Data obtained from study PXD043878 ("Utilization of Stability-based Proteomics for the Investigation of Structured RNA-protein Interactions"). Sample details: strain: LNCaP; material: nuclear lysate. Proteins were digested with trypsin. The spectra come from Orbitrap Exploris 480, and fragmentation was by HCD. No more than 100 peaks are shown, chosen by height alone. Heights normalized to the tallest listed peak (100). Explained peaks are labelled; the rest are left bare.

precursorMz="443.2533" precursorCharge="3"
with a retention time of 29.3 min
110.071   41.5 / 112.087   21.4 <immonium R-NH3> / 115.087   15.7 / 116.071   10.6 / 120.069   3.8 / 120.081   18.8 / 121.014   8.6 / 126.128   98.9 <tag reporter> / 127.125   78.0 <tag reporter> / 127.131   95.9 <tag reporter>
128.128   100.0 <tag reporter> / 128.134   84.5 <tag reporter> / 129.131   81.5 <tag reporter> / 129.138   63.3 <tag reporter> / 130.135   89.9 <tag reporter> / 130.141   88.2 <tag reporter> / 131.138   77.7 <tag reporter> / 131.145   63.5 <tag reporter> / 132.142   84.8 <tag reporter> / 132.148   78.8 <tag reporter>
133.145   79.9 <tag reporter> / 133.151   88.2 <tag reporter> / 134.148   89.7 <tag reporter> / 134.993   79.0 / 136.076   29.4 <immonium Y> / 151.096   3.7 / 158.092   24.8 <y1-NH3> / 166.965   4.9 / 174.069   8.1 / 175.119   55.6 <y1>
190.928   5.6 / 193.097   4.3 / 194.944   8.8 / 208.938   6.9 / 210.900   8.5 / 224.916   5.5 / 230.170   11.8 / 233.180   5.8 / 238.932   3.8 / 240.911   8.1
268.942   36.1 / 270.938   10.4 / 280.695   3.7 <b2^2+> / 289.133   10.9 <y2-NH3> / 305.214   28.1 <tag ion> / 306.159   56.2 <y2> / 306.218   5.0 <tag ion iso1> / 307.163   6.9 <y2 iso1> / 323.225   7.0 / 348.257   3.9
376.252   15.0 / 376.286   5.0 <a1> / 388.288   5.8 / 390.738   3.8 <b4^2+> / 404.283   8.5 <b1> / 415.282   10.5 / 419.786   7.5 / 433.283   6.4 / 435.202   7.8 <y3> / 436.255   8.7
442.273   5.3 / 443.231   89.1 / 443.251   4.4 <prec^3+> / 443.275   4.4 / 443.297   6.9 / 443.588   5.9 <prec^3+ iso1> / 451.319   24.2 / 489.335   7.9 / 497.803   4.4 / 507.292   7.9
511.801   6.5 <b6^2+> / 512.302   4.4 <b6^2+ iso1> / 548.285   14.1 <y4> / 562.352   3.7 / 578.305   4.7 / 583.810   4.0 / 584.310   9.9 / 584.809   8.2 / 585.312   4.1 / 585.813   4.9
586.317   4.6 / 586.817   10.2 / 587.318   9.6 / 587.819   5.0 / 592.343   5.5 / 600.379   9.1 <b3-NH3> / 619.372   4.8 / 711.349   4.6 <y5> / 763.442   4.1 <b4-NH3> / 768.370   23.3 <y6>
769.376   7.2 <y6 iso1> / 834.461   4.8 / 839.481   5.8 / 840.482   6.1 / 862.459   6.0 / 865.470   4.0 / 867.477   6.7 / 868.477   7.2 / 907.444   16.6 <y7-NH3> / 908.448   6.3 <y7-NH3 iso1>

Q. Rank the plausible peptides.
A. [TMTpro]-VRGYLEMR
Match confidence: 0.99